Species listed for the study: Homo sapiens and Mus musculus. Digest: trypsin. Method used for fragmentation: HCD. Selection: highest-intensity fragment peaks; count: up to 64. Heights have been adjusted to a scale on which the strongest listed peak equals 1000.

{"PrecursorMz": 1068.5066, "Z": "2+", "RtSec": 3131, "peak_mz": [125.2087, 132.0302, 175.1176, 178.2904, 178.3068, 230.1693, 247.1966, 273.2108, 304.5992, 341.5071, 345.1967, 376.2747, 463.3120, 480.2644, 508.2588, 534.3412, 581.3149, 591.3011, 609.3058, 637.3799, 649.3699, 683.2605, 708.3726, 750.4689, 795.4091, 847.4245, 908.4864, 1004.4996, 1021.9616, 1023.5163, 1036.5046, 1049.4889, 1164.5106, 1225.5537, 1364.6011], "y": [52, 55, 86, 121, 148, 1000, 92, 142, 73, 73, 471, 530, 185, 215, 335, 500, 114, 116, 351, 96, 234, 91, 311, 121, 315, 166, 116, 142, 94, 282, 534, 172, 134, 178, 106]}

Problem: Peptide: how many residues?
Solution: 15 amino acid residues.

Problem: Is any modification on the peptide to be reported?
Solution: Yes. What should be reported: a TMT 6/10/11-plex tag on the N-terminus, oxidation on M10 and a TMT 6/10/11-plex tag on K15.

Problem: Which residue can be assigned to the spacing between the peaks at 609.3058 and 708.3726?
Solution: The separation is 99.0668, consistent with valine (V) at residue mass 99.0684.

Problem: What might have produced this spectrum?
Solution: [+229.1629]-DYTVSLDSDM[+15.9949]DDASK[+229.1629] (99%)

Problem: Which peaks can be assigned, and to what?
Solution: {"230.1693": "whole tag", "345.1967": "b1", "376.2747": "y1", "463.3120": "y2", "480.2644": "a2", "508.2588": "b2", "534.3412": "y3", "581.3149": "a3", "591.3011": "b3-18", "609.3058": "b3", "649.3699": "y4", "708.3726": "b4", "795.4091": "b5", "908.4864": "b6", "1023.5163": "b7", "1036.5046": "prec-64(2+)", "1049.4889": "y8-64", "1164.5106": "y9-64"}

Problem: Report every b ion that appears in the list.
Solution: b1, b2, b3, b4, b5, b6 and b7.

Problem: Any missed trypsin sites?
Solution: There are none.